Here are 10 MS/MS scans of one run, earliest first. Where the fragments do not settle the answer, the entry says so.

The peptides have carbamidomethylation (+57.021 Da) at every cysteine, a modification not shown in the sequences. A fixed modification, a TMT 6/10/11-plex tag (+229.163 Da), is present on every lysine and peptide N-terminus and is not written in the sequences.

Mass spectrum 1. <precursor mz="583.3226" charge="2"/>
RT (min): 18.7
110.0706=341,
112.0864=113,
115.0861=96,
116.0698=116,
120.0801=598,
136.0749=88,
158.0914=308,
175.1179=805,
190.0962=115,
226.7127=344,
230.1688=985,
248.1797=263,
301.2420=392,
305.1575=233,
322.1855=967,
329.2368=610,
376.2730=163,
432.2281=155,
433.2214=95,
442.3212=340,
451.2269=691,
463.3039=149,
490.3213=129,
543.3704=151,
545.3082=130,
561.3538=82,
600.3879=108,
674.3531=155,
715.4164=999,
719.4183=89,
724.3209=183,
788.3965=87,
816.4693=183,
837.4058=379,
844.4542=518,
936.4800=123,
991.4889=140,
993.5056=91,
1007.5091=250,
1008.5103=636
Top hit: VITGDEFR [99%]
Modifications: only the fixed ones | Calculated mass: 1164.6342 Da | Precursor error: -3.0 ppm | Observed mass: 1164.631 Da
Annotation:
112.09 R-NH3 immonium
120.08 F immonium
158.09 y1-NH3
175.12 y1
230.17 intact tag
301.24 a1
305.16 y2-NH3
322.19 y2
329.24 b1
433.22 y3-H2O
442.32 b2
451.23 y3
543.37 b3
600.39 b4
715.42 b5
724.32 y6
816.47 a6
837.41 y7
844.45 b6

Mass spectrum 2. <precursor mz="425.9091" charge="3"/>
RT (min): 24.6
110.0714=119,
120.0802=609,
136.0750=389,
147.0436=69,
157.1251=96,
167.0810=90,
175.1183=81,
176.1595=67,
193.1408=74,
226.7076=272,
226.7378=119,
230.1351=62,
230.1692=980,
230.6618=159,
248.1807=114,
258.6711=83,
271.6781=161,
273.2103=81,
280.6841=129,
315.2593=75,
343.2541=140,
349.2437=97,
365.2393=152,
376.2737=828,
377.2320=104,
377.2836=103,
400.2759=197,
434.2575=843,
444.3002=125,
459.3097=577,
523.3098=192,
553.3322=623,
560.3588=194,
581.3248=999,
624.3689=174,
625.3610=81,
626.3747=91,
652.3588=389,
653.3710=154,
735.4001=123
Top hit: FGFATM[Oxidation]K [99%]
Modifications: oxidation on M6 | Calculated mass: 1274.7099 Da | Precursor error: -3.4 ppm | Observed mass: 1274.705 Da
Annotation:
120.08 F immonium
230.17 intact tag
349.24 a1
376.27 y1
377.23 b1
377.28 y1 isotope
434.26 b2
459.31 y2-CH4SO
523.31 y2
553.33 a3
560.36 y3-CH4SO
581.32 b3
624.37 y3
652.36 b4
653.37 b4 isotope
735.40 b5-H2O

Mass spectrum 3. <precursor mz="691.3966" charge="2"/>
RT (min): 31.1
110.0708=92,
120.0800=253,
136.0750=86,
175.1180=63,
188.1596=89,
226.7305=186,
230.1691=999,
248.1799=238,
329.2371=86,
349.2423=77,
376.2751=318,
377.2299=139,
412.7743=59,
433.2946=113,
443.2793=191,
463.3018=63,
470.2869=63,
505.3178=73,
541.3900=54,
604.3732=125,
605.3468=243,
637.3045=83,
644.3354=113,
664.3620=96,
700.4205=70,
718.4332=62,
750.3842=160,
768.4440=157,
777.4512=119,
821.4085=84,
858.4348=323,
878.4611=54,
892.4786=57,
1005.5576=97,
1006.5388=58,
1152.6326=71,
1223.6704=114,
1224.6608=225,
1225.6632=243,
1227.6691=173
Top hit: FLDLCQK [99%]
Modifications: only the fixed ones | Calculated mass: 1380.7841 Da | Precursor error: -3.9 ppm | Observed mass: 1380.779 Da
Annotation:
120.08 F immonium
230.17 intact tag
349.24 a1
376.28 y1
605.35 b3
664.36 y3
700.42 b4-H2O
718.43 b4
777.45 y4
878.46 b5
892.48 y5
1005.56 y6

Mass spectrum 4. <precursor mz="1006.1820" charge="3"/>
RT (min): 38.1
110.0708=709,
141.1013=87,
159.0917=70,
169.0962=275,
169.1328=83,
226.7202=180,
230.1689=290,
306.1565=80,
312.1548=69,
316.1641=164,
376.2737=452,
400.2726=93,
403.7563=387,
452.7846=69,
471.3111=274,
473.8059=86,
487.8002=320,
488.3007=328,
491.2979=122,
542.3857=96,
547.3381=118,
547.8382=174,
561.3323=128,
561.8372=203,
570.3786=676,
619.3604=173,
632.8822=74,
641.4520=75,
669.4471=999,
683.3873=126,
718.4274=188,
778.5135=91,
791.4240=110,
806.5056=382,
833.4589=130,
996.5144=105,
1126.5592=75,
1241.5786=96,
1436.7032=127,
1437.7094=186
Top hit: GIAVVHPAFWGTDPVDEYDVQDK [99%]
Modifications: only the fixed ones | Calculated mass: 3015.5384 Da | Precursor error: -4.7 ppm | Observed mass: 3015.524 Da
Annotation:
110.07 H immonium
141.10 internal PA-CO
159.09 W immonium
169.10 internal PA
230.17 intact tag
306.16 internal HPA
312.15 internal DPV
316.16 internal PAF
376.27 y1
400.27 b2
403.76 b6++
471.31 b3
487.80 b8++
488.30 b8++ isotope
491.30 y2
542.39 a4
561.33 b9++
570.38 b4
619.36 y3
641.45 a5
669.45 b5
718.43 y4
778.51 a6
806.51 b6
833.46 y5
996.51 y6
1436.70 y10
1437.71 y10 isotope

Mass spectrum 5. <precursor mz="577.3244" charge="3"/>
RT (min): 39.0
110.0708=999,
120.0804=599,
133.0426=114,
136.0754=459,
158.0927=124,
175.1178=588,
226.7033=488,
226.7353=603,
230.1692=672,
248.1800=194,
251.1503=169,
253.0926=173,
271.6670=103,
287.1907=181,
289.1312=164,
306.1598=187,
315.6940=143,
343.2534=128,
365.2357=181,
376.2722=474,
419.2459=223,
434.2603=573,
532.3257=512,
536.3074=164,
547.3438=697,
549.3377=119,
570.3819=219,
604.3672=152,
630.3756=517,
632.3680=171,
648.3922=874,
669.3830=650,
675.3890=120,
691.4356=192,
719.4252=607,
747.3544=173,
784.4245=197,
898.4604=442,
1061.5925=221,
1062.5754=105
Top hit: GFLTALNDHLLMR [99%]
Modifications: only the fixed ones | Calculated mass: 1728.9548 Da | Precursor error: -2.0 ppm | Observed mass: 1728.951 Da
Annotation:
110.07 H immonium
120.08 F immonium
158.09 y1-NH3
175.12 y1
230.17 intact tag
251.15 internal HL
253.09 internal DH
287.19 b1
289.13 y2-NH3
306.16 y2
419.25 y3
434.26 b2
532.33 y4
547.34 b3
630.38 b4-H2O
648.39 b4
669.38 y5
691.44 a5
719.43 b5
784.42 y6
898.46 y7
1061.59 b8

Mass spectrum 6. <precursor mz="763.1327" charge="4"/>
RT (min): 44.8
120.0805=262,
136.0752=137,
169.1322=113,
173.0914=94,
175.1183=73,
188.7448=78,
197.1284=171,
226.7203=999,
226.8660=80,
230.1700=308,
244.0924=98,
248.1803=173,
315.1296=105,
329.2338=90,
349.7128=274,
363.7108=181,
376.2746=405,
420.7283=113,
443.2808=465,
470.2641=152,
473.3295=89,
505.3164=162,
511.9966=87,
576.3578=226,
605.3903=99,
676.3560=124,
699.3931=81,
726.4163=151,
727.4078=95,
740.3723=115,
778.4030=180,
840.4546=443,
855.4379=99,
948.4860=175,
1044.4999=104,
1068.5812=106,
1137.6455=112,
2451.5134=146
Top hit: VNPWNVEATGEALNEALSM[Oxidation]SDAEK [90%]
Modifications: oxidation on M19 | Calculated mass: 3048.5116 Da | Precursor error: -3.2 ppm | Protein match: Probable alpha,alpha-trehalose-phosphate synthase [UDP-forming] 7 (TPS7, Q9LMI0) | Residues: 488-511 | Taxon: Arabidopsis thaliana | Observed mass: 3048.502 Da
Annotation:
230.17 intact tag
315.13 internal NEA
329.23 b1
376.27 y1
443.28 b2
505.32 y2
576.36 y3
726.42 b4
727.41 b4 isotope
778.40 y5
840.45 b5
948.49 y7-CH4SO
1068.58 b7

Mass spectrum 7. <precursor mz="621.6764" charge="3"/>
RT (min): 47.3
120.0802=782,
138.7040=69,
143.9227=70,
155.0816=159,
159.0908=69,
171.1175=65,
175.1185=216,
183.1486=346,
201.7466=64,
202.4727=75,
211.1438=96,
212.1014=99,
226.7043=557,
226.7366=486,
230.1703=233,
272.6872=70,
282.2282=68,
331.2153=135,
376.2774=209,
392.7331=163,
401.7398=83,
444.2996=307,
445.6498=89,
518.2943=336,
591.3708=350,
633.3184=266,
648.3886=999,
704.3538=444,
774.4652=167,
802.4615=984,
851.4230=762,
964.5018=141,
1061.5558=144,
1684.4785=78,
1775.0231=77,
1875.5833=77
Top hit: TLFGPGPLFADELTR [99%]
Modifications: only the fixed ones | Calculated mass: 1862.0141 Da | Precursor error: -3.6 ppm | Observed mass: 1862.007 Da
Annotation:
120.08 F immonium
155.08 internal GP
175.12 y1
183.15 internal PL-CO
211.14 internal PL
212.10 internal GPG
230.17 intact tag
331.22 b1
444.30 b2
518.29 y4
591.37 b3
633.32 y5
648.39 b4
704.35 y6
774.47 a6
802.46 b6
851.42 y7
964.50 y8
1061.56 y9

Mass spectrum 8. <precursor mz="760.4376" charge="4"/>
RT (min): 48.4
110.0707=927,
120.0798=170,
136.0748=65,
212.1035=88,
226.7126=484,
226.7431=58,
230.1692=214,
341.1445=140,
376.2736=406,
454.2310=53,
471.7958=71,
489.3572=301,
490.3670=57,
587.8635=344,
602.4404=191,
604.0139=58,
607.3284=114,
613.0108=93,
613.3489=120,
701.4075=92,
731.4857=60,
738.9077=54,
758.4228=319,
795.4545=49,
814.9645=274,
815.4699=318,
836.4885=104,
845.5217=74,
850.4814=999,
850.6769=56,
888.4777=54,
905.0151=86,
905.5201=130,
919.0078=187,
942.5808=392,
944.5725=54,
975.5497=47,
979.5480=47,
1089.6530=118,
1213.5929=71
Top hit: TFEPIKPEDLAHLFPNELIK [99%]
Modifications: only the fixed ones | Calculated mass: 3037.7461 Da | Precursor error: -8.1 ppm | Observed mass: 3037.721 Da
Annotation:
110.07 H immonium
120.08 F immonium
212.10 internal PN
230.17 intact tag
341.14 internal PNE
376.27 y1
454.23 internal PNEL
471.80 y6++
489.36 y2
490.37 y2 isotope
587.86 b6++
602.44 y3
607.33 b3
613.01 b12+++
613.35 b12+++ isotope
731.49 y4
758.42 b9++
814.96 b10++
815.47 b10++ isotope
845.52 y5
850.48 b11++
888.48 b19+++
919.01 b12++
942.58 y6
975.55 b13++
1089.65 y7

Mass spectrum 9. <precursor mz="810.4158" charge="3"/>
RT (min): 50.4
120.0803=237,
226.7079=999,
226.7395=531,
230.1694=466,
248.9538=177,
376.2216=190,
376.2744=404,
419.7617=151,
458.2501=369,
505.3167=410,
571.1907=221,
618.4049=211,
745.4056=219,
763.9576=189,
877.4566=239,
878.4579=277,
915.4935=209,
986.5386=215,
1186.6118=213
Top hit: GLTDELGAEAMM[Oxidation]FEALEK [50%]; GLTDELGAEAM[Oxidation]MFEALEK [35%]
The doubt is over which residue is modified.
Observed mass: 2428.226 Da
Annotation under the best match:
120.08 F immonium
230.17 intact tag
376.27 y1
505.32 y2
618.40 y3
915.49 b7
986.54 b8
1186.61 b10

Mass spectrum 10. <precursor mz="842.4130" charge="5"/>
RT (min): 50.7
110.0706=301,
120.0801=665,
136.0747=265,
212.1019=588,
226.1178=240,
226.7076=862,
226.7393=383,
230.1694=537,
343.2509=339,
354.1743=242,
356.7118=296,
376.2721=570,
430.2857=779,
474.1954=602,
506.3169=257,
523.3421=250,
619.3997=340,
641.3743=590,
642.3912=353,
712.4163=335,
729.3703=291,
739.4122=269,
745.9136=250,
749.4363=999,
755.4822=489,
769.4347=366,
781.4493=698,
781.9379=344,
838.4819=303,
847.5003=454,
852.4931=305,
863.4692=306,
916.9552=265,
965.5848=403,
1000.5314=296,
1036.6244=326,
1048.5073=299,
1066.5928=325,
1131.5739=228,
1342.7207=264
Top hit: SIPNAGQEGGFPNFDPQQYVNTMQQVMHNPEFK [90%]
Modifications: only the fixed ones | Calculated mass: 4207.0297 Da | Precursor error: -0.3 ppm | Observed mass: 4207.029 Da
Annotation:
110.07 H immonium
120.08 F immonium
136.07 Y immonium
230.17 intact tag
354.17 internal PQQ
376.27 y1
430.29 b2
474.20 internal PNFD
506.32 y2-NH3
523.34 y2
641.37 b4
712.42 b5
749.44 y4
769.43 b6
863.47 y5
916.96 y13++
1000.53 y6
1131.57 y7
Probably mixed in: LEGIIPALETSHALAYLEK (3+), giving b4 642.39, b5 755.48, y4 781.45, y5 852.49, y6 965.58, y7 1036.62

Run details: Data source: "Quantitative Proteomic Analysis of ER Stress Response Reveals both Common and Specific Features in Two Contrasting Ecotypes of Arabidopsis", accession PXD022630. organism=Arabidopsis thaliana. Sample conditions: material: whole seedlings. Enzymatic digestion was performed using trypsin. Run on Q Exactive, fragmented with HCD.